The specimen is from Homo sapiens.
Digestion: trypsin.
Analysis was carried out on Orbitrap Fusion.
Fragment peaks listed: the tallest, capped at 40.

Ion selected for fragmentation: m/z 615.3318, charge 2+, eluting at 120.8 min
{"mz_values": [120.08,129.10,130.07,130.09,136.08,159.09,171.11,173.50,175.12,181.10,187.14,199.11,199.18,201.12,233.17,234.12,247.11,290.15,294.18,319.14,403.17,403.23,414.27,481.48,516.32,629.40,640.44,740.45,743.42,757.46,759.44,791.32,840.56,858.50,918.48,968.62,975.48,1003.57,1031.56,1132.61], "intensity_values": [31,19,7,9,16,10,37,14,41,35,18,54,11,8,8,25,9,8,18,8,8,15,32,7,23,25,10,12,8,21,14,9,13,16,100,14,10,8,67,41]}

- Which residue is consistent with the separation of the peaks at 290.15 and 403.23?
  The peaks are 113.08 apart, matching leucine or isoleucine (L/I) with residue mass 113.08.

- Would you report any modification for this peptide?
  Affirmative: carboxymethylation on C4.

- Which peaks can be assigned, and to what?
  [(175.12, "y1"), (290.15, "y2"), (403.23, "y3"), (516.32, "y4"), (629.40, "y5"), (757.46, "y6"), (918.48, "y7"), (1031.56, "y8"), (1132.61, "y9"), (199.11, "b2"), (181.10, "b2-H2O"), (294.18, "b3-H2O"), (171.11, "a2")]

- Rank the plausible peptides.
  {"PTIC(+58.01)QLLIDR": "99%"}

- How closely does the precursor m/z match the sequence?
  With a calculated m/z of 615.3316, the error comes to +0.4 ppm.